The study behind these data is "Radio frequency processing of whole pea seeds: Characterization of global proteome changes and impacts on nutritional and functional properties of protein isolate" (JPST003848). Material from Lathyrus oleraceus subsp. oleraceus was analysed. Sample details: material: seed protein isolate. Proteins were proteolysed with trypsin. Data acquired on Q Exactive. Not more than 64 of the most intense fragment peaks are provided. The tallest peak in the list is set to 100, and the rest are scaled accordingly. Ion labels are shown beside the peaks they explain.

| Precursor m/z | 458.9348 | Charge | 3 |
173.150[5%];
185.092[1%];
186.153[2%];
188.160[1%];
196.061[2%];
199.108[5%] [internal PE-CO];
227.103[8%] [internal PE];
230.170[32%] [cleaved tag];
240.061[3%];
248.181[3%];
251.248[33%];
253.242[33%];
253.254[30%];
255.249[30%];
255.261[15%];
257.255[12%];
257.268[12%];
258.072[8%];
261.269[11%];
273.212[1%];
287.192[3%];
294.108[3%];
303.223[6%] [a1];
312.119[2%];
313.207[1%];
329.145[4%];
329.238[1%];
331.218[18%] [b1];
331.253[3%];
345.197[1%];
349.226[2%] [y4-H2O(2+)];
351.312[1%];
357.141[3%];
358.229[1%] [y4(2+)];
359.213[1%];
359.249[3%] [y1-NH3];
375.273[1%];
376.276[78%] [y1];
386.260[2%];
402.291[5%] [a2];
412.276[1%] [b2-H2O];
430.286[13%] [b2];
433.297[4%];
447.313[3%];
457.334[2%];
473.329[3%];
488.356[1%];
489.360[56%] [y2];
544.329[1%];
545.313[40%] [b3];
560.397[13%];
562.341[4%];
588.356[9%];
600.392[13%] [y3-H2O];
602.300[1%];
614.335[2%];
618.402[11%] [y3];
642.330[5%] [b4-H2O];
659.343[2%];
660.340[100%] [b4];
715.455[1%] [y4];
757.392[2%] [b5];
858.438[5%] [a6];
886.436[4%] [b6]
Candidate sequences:
1. [TMT6plex]-TVDDPEIK[TMT6plex], confident, 99%
Precursor error: +1.3 ppm; Backbone bonds with an ion: 7 of 7; Organism: Pisum sativum; Measured neutral mass: 1373.783 Da